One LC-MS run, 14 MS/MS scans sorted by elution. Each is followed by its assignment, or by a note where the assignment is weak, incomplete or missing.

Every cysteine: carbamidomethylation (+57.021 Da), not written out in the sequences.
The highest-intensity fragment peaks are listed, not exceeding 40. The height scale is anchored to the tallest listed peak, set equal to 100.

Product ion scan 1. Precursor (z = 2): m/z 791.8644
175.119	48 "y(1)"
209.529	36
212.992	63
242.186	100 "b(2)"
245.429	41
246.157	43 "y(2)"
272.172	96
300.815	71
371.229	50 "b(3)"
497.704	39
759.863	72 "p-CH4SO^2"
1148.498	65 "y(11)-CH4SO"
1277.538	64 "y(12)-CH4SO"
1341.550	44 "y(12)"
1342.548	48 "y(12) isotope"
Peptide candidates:
  LKEGDSM[Oxidation]M[Oxidation]GEQVAR, strong
Mods: oxidation on M7 and oxidation on M8
Matched intensity: 61%

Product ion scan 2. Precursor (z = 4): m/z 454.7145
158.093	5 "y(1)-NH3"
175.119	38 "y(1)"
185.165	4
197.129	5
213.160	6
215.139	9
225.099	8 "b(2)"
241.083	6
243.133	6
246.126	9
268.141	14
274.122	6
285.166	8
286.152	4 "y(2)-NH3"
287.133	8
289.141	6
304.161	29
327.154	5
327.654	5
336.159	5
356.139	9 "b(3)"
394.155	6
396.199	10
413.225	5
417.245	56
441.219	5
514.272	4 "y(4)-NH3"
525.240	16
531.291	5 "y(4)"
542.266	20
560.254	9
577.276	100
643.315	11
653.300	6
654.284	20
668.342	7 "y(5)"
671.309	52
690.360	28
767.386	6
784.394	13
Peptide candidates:
  SHMPYTNAM[Oxidation]VHEVQR, weak
  SHM[Oxidation]PYTNAMVHEVQR, very weak
Likely also present: QRQEELCLER [z=3] - b(2) 285.166, y(2) 304.161, b(3) 413.225, y(3) 417.245, b(4) 542.266, y(4) 577.276, b(5) 671.309, y(5) 690.360, b(6) 784.394

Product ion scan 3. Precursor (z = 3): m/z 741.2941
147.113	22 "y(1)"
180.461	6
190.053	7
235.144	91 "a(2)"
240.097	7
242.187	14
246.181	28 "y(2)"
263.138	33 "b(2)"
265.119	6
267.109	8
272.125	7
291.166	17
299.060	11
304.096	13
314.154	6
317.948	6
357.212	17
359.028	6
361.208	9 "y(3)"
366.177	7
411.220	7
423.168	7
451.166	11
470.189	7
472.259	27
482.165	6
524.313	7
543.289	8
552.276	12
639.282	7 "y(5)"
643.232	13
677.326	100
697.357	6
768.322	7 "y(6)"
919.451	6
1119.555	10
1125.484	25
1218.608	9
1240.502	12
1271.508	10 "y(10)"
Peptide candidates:
  VYEGMM[Oxidation]HSSCQQEMM[Oxidation]DVK, very weak
  VYEGM[Oxidation]MHSSCQQEMM[Oxidation]DVK, very weak
  VYEGMM[Oxidation]HSSCQQEM[Oxidation]MDVK, very weak
  VYEGM[Oxidation]MHSSCQQEM[Oxidation]MDVK, very weak

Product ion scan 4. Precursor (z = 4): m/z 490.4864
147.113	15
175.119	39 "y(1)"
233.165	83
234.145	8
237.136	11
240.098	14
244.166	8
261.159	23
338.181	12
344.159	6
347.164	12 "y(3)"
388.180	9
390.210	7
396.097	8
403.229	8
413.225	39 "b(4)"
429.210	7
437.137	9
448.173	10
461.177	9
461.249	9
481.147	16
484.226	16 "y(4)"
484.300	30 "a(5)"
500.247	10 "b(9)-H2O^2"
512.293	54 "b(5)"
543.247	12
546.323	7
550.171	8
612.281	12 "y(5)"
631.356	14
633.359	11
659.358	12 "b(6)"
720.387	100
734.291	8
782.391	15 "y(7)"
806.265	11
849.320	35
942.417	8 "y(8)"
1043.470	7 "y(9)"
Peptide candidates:
  RAANVFEQTCGLQHGDR, very strong
Mods: only the fixed ones
Matched intensity: 35%

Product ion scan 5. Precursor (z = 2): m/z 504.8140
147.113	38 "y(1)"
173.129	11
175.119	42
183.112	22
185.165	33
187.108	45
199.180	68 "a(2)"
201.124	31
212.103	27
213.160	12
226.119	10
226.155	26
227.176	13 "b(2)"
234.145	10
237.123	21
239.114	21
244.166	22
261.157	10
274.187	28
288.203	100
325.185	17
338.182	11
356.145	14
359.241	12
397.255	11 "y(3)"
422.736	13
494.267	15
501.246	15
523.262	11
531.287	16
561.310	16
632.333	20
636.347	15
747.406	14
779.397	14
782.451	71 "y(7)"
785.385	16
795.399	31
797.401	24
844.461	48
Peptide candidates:
  LIGSIQHLK, weak

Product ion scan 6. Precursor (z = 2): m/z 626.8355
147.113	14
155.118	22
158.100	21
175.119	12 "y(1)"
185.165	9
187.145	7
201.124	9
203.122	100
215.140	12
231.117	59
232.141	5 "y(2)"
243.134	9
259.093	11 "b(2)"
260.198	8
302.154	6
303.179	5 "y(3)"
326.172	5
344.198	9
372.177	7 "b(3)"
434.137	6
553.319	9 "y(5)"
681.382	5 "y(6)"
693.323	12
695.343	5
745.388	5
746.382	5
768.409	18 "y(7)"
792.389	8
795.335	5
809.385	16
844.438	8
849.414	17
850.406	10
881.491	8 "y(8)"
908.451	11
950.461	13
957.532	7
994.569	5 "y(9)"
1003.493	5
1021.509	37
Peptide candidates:
  EELLSQHLAGR, very strong
Mods: none
Matched intensity: 15%

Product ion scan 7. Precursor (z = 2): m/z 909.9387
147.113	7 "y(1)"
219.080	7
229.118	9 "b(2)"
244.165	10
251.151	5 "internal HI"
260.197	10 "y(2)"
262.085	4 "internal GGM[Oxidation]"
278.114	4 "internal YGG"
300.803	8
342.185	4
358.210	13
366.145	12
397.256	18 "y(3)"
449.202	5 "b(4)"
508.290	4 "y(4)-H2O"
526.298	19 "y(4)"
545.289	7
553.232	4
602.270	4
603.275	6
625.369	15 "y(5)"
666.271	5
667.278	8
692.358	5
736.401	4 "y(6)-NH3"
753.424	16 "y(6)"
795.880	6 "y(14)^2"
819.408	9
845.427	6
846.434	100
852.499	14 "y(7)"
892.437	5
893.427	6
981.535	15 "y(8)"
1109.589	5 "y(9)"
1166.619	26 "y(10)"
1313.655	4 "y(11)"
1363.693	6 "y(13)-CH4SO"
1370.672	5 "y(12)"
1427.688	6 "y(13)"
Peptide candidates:
  LDYGGM[Oxidation]GQEVQVEHIK, very strong
Mods: oxidation on M6
Matched intensity: 49%

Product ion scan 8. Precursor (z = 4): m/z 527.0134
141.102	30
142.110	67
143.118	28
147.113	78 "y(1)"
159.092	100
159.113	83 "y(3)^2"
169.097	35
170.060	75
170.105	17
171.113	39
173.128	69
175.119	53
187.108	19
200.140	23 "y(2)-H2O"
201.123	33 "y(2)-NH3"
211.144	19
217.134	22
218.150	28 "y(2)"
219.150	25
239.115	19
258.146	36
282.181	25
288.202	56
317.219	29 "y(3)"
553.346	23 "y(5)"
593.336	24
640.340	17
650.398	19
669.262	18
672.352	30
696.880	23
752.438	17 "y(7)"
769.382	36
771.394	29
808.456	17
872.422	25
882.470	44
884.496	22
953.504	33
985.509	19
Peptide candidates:
  FKPPM[Oxidation]CFSLDNAQHVVAK, strong
Mods: oxidation on M5
Matched intensity: 22%

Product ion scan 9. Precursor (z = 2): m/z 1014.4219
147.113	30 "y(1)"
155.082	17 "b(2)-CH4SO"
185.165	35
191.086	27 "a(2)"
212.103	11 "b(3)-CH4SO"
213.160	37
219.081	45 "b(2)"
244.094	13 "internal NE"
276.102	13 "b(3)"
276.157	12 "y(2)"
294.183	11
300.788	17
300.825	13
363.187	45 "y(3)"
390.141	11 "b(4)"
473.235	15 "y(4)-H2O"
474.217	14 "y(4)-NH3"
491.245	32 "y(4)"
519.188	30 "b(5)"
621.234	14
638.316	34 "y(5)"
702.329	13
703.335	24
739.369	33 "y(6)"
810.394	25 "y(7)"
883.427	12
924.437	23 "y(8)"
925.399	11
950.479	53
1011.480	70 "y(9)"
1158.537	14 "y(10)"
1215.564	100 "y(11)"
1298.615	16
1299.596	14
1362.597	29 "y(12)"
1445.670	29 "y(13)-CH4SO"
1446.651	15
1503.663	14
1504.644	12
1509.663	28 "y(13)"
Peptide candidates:
  M[Oxidation]AGNEFM[Oxidation]GFSNATFQSEK, strong
Mods: oxidation on M1 and oxidation on M7
Matched intensity: 69%

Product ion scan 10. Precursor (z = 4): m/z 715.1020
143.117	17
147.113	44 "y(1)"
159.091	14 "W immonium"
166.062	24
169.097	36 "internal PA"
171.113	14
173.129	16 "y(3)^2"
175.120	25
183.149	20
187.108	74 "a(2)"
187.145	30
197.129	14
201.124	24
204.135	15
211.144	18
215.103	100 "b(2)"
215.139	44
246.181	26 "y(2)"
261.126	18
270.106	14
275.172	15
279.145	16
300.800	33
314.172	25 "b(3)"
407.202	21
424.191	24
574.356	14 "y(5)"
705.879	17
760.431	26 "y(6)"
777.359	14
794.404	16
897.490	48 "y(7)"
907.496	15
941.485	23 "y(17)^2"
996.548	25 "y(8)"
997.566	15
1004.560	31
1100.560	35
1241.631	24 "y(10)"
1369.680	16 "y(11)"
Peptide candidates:
  VDVYTTHCPAGTSVQNMVHWTQVVK, very strong
Mods: only the fixed ones
Matched intensity: 49%

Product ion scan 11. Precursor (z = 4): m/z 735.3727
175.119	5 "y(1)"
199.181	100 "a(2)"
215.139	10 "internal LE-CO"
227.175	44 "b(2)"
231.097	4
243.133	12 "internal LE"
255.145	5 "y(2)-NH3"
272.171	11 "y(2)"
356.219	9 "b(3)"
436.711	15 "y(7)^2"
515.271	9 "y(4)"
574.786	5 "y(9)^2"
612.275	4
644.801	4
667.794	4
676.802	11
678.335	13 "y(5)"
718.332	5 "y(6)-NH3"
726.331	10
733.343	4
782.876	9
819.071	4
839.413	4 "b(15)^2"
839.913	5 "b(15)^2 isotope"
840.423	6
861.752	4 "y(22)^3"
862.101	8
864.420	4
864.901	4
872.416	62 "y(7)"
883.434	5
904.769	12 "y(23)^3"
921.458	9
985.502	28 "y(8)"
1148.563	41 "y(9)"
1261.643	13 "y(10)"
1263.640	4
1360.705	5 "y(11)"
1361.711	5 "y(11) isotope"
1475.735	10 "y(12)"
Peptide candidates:
  ILEEGM[Oxidation]AARPEHIDVIYLHGYGWPR, very strong
Mods: oxidation on M6
Matched intensity: 82%

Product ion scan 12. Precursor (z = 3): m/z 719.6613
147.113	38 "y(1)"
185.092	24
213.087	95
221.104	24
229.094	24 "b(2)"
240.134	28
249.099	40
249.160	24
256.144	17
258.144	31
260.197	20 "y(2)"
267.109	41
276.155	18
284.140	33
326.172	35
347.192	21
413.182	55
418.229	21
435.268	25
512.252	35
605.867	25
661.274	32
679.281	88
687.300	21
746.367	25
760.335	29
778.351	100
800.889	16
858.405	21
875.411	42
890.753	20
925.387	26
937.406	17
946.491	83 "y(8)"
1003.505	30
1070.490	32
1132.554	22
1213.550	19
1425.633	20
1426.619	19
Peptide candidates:
  NNPCTNYSM[Oxidation]LPETMIDLK, weak

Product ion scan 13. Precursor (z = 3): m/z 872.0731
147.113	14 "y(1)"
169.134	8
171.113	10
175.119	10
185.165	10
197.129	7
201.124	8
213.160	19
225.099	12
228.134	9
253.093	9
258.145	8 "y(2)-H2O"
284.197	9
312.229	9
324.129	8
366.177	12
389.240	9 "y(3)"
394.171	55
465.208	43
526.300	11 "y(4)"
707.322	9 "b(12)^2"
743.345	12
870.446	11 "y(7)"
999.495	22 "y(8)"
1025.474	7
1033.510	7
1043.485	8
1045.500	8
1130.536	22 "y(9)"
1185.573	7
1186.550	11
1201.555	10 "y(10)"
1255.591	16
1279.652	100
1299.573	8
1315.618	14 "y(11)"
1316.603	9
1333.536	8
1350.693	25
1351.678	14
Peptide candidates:
  KPDRDDWESGLNAMECALHLEK, strong
Mods: only the fixed ones
Matched intensity: 21%

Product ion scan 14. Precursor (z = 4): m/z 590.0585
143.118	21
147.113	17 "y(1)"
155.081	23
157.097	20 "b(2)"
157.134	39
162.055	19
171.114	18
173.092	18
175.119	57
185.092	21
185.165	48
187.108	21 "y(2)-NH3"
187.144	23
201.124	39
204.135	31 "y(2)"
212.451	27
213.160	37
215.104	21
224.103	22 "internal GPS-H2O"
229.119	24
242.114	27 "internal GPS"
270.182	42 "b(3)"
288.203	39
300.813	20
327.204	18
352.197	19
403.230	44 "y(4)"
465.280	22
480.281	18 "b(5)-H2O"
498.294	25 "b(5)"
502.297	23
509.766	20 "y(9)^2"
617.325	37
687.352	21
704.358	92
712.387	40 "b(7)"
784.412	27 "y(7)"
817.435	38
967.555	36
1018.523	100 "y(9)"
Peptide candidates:
  VGILDVDLCGPSIPHMLHAQGK, strong
Mods: only the fixed ones
Matched intensity: 36%

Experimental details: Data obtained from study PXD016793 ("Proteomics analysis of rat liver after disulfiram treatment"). The specimen is from Rattus norvegicus. Conditions of this sample: strain: Sprague-Dawley; material: liver; treatment: none (standard diet alone); dose: 0 mg/kg body weight; medium: standard diet; time: 12 weeks. The peptides result from digestion with trypsin. Spectra were acquired by HCD fragmentation; the instrument was Q Exactive.